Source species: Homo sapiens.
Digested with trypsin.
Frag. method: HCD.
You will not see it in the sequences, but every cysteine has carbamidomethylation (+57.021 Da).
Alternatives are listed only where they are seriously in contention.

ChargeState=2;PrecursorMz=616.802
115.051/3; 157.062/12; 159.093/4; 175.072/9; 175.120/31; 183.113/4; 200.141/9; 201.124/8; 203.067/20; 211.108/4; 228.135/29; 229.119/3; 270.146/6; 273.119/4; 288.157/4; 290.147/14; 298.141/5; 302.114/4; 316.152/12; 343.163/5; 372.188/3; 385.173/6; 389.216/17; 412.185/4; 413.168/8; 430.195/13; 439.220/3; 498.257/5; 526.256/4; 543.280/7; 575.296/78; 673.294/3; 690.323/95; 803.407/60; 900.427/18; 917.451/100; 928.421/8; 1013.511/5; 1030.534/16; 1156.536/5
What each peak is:
imm. W: 159.093
a2: 175.072
y1: 175.120
int(IN-CO): 200.141
int(DI-CO): 201.124
b2: 203.067
int(IN): 228.135
int(DI): 229.119
y2-NH3: 273.119
a3: 288.157
y2: 290.147
b3-H2O: 298.141
int(DW): 302.114
b3: 316.152
int(DIN): 343.163
y3-NH3: 372.188
y3: 389.216
b4-H2O: 412.185
b4-NH3: 413.168
b4: 430.195
b5-NH3: 526.256
b5: 543.280
y4: 575.296
y5-NH3: 673.294
y5: 690.323
y6: 803.407
y7-NH3: 900.427
y7: 917.451
y8-NH3: 1013.511
y8: 1030.534
Best candidate: SDINLDWVDR 99%
Modified residues: none
Monoisotopic mass: 1231.5833 Da
Source protein: Isopentenyl-diphosphate delta-isomerase 2 (IDI2, Q9BXS1)